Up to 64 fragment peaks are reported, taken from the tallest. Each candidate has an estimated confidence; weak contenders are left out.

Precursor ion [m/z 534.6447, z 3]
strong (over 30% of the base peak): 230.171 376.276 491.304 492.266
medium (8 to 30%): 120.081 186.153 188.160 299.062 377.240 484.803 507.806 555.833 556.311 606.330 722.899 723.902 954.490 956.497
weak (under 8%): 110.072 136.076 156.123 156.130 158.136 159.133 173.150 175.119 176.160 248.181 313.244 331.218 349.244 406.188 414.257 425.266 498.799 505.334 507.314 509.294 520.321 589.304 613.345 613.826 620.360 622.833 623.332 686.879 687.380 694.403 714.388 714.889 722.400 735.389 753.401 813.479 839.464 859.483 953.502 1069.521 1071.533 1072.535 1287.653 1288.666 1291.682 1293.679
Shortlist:
1. [TMT6plex]-FDK[TMT6plex]FN[Deamidated]DK[TMT6plex] 0.99
Chemical formula: C66[13C]12H119N12[15N]3O20
Monoisotopic mass: 1600.9069 Da
Error: +3.3 ppm
Intensity explained: 62%
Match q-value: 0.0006
Protein: AMP deaminase 1 (Ampd1, Q3V1D3)
Neutral mass: 1600.912 Da
Order taken from the database: none
Annotated peaks: {"376.276": "y1", "491.304": "y2", "606.330": "y3", "753.401": "y4", "555.833": "y5++", "613.345": "y6++", "377.240": "b1", "492.266": "b2", "425.266": "b3++", "498.799": "b4++", "556.311": "b5++", "613.826": "b6++", "589.304": "y3-NH3", "735.389": "y4-H2O", "349.244": "a1", "505.334": "internal K[TMT6plex]F", "620.360": "internal DK[TMT6plex]F", "120.081": "imm F", "230.171": "tag ion"}

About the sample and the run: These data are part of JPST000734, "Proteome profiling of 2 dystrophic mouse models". Material from Mus musculus was analysed. The peptides come from proteins digested with trypsin. The measurements used Q Exactive as the mass spectrometer and HCD for fragmentation.